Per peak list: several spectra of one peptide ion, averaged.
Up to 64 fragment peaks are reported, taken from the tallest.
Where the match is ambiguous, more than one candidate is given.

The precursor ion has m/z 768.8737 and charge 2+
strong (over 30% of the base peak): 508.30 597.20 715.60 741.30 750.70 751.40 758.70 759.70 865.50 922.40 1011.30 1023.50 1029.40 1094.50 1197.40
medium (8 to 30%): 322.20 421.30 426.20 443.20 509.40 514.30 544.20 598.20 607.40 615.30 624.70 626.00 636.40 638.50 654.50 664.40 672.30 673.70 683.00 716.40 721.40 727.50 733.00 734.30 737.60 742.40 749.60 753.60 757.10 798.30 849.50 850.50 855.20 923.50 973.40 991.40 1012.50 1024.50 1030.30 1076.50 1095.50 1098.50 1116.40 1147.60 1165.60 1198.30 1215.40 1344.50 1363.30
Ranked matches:
  GDAQAATGSGGGVSVFR (99%)
Mods: none
Chemical formula: C63H101N21O24
Share of listed intensity explained: 59%
Bond coverage: 12 of 16
Peak assignments: 922.40 (y10), 508.30 (y4), 1023.50 (y11), 741.30 (b9-H2O), 1094.50 (y12), 759.70 (p-H2O²⁺), 1029.40 (b13), 865.50 (y9), 597.20 (b7-H2O), 322.20 (y2), 721.40 (y7), 1165.60 (y13), 1024.50 (y11 13C), 923.50 (y10 13C), 615.30 (b7), 664.40 (y6), 514.30 (b6), 742.40 (b9-H2O 13C), 426.20 (b5-NH3), 421.30 (y3), 1095.50 (y12 13C), 509.40 (y4 13C), 1030.30 (b13 13C), 1116.40 (b14), 443.20 (b5), 607.40 (y5), 1147.60 (y13-H2O), 683.00 (y15²⁺), 798.30 (b10-H2O), 1098.50 (b14-H2O), 672.30 (b8)

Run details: Taxonomy: Rattus norvegicus. Fragmentation was carried out by CID. The fragment scans are low resolution (about ±0.5 m/z).